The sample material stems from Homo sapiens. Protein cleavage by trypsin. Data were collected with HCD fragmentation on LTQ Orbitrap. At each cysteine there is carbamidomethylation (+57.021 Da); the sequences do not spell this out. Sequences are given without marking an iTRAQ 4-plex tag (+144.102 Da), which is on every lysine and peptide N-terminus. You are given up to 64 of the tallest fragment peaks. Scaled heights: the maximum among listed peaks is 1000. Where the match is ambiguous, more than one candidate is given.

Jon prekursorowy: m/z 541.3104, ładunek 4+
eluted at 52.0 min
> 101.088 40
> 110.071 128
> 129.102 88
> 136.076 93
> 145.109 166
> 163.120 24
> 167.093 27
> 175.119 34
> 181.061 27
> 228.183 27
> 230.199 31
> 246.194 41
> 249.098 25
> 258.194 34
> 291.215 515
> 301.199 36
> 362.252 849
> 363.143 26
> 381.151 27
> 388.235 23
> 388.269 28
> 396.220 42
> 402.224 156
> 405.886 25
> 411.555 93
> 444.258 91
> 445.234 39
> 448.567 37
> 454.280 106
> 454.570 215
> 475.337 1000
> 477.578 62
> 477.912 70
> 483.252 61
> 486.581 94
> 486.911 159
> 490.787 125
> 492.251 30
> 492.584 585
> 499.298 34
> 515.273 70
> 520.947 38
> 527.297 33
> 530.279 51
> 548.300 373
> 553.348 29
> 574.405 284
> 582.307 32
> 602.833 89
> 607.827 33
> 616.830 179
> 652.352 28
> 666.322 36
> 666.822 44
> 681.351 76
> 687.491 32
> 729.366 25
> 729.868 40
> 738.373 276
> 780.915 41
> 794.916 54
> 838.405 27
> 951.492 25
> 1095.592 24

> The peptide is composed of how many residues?
It has 15 residues.

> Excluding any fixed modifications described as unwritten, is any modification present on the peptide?
No, there is none to report.

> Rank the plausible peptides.
LGETYKDHENIVIAK
Confidence in the match: 99%

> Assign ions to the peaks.
291.215 y1 | 362.252 y2 | 475.337 y3 | 574.405 y4 | 687.491 y5 | 258.194 b1 | 444.258 b3 | 490.787 b6++ | 1095.592 b7 | 548.300 b7++ | 616.830 b8++ | 411.555 b8+++ | 681.351 b9++ | 454.570 b9+++ | 738.373 b10++ | 492.584 b10+++ | 794.916 b11++ | 530.279 b11+++ | 527.297 b4-H2O | 607.827 b8-H2O++ | 729.366 b10-H2O++ | 230.199 a1 | 363.143 internal HEN-H2O | 381.151 internal HEN | 110.071 H immonium | 136.076 Y immonium | 145.109 whole tag | 729.868 b10-H2O++ M+1